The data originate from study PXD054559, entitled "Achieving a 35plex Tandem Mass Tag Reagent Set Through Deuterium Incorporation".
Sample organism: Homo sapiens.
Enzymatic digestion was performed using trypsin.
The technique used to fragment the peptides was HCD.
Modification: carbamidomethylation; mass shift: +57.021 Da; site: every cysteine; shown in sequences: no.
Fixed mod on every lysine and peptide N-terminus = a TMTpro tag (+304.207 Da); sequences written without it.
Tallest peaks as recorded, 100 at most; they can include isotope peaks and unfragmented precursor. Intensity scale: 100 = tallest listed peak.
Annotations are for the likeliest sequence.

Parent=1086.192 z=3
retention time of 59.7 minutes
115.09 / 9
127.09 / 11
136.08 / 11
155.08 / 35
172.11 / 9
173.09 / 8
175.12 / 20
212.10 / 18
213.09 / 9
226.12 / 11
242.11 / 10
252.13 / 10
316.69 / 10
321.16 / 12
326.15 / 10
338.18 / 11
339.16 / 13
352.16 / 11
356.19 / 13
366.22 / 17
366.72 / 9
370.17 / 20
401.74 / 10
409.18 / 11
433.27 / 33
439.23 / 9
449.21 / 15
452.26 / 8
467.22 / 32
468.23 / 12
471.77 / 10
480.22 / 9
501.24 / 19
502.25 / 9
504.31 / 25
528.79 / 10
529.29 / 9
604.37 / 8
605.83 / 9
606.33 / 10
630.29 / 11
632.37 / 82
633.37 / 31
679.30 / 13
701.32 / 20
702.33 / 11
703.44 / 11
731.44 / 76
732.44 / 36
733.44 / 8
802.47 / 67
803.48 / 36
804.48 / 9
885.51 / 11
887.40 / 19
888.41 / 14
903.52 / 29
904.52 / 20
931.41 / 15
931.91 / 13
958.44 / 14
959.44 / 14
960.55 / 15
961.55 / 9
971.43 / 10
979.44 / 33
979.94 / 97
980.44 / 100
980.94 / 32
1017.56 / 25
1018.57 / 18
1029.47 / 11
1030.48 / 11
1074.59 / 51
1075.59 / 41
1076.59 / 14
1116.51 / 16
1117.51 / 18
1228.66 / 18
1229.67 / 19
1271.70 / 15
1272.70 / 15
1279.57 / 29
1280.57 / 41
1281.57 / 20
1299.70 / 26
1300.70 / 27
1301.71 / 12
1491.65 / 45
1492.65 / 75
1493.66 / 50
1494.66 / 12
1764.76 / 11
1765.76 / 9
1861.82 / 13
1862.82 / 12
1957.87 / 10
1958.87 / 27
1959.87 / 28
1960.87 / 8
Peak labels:
internal-GP-CO	127.09
imm. Y	136.08
internal-GP	155.08
internal-AT	173.09
y1	175.12
internal-GGP	212.10
internal-PD	213.09
internal-QP	226.12
internal-PGS	242.11
internal-PPG	252.13
y2-NH3	321.16
y2	338.18
internal-PPGS	339.16
internal-PGSQ	370.17
b1	433.27
internal-PPGSQ	467.22
internal-PPGSQ iso1	468.23
y3	501.24
y3 iso1	502.25
b2	504.31
a3	604.37
y4	630.29
b3	632.37
b3 iso1	633.37
y5	701.32
y5 iso1	702.33
a4	703.44
b4	731.44
b4 iso1	732.44
b4 iso2	733.44
b5	802.47
b5 iso1	803.48
b5 iso2	804.48
b6-H2O	885.51
y6	887.40
y6 iso1	888.41
b6	903.52
b6 iso1	904.52
y7	958.44
y7 iso1	959.44
b7	960.55
b7 iso1	961.55
y17²⁺	979.44
b8	1017.56
b8 iso1	1018.57
y8	1029.47
y8 iso1	1030.48
b9	1074.59
b9 iso1	1075.59
b9 iso2	1076.59
y9	1116.51
y9 iso1	1117.51
b11	1228.66
b11 iso1	1229.67
a12	1271.70
a12 iso1	1272.70
y10	1279.57
y10 iso1	1280.57
y10 iso2	1281.57
b12	1299.70
b12 iso1	1300.70
b12 iso2	1301.71
y12	1491.65
y12 iso1	1492.65
y12 iso2	1493.66
y12 iso3	1494.66
y17	1957.87
Ranking:
#1 QAQVATGGGPGAPPGSQPDYSAAWAEYYR [99%]
PTMs: only the fixed ones
Molecular formula: C139[13C]7H211N37[15N]2O46
Monoisotopic mass: 3255.5546 Da
Cleavages seen: 22 of 28
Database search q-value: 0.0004
From protein: Far upstream element-binding protein 2 (KHSRP, Q92945)
Organism: Homo sapiens
Precursor neutral mass: 3255.554 Da